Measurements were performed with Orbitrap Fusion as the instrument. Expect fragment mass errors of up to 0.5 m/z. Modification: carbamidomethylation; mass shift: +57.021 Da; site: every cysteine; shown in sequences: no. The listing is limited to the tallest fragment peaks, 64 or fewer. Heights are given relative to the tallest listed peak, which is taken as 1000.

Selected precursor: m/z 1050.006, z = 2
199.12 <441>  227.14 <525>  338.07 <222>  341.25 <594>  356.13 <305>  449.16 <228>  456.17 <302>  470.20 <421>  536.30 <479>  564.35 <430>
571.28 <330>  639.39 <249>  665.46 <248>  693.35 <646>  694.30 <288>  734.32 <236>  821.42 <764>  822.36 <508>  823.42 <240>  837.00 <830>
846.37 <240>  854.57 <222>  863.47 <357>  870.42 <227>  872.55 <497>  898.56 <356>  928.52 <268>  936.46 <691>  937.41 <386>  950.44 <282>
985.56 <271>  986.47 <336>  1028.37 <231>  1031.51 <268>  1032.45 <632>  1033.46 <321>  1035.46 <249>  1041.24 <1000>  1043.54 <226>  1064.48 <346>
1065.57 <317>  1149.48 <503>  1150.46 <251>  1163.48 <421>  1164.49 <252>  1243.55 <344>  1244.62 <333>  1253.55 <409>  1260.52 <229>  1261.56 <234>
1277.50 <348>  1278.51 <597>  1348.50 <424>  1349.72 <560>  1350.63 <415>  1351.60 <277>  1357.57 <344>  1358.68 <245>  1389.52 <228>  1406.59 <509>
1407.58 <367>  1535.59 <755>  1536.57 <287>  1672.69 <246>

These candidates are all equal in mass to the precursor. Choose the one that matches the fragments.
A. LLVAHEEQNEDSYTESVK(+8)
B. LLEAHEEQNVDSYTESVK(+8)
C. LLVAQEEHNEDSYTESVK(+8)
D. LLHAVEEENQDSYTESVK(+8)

B
b and y ion matches: 11 for A, 23 for B, 11 for C and 12 for D.

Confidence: 0.99
Annotation:
199.12  a2
227.14  b2
338.07  b3-H2O
341.25  y3
356.13  b3
470.20  y4
536.30  a5
564.35  b5
571.28  y5
639.39  y11^2
665.46  a6
693.35  b6
694.30  b6 iso1
734.32  y6
821.42  y7
837.00  y14^2
872.55  y15^2
936.46  y8
937.41  y8 iso1
950.44  b8
1035.46  y9
1041.24  p-H2O^2
1064.48  b9
1149.48  y10
1150.46  y10 iso1
1163.48  b10
1164.49  b10 iso1
1260.52  b11-H2O or y11-NH3
1261.56  b11-NH3
1277.50  y11
1278.51  b11
1389.52  y12-NH3
1406.59  y12
1407.58  y12 iso1
1535.59  y13
1536.57  y13 iso1
1672.69  y14